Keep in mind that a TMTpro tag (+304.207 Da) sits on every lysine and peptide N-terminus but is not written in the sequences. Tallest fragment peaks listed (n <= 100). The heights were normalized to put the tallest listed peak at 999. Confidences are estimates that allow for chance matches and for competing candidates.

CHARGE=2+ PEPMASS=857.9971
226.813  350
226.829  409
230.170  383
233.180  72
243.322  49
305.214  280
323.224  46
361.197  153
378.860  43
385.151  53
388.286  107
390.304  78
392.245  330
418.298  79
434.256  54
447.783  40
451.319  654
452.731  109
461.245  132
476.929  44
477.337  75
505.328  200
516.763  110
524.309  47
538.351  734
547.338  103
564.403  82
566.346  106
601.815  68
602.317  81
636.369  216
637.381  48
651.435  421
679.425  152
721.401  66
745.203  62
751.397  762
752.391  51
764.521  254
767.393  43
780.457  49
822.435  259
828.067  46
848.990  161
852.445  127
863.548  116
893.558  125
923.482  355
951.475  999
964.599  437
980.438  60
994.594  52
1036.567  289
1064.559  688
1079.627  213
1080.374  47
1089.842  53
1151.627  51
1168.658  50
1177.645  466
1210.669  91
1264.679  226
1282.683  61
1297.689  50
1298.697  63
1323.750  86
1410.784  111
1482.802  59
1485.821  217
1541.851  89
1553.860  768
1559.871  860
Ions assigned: {"y1 +K": 451.319, "y2 +S": 538.351, "y3 +I": 651.435, "y4 +I": 764.521, "y5 +E": 893.558, "y6 +A": 964.599, "y7 +D": 1079.627, "y8 +M": 1210.669, "y9 +L": 1323.750, "b1 +S": 392.245, "b2 +L": 505.328, "b3 +M": 636.369, "b4 +D": 751.397, "b5 +A": 822.435, "b6 +E": 951.475, "b7 +I": 1064.559, "b8 +I": 1177.645, "b9 +S": 1264.679, "a2": 477.337, "a6": 923.482, "a7": 1036.567, "parent-H2O++": 848.990, "whole tag": 305.214}
Sequences that fit:
1. SLMDAEIISK, probability 0.99
Precursor error: -2.1 ppm
Share of listed intensity explained: 58%
Source protein: Survival protein SurA (surA, Q6MRQ7)
Observed mass: 1713.980 Da

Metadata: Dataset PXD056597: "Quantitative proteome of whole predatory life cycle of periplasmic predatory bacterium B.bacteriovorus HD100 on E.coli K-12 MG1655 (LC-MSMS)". Source species: Bdellovibrio bacteriovorus HD100. Recorded for this sample: strain: HD100 and K-12 MG1655; material: cell pellet; genotype: wild type; medium: Ca/HEPES buffer. Digestion protease: trypsin. The instrument was Orbitrap Fusion Lumos.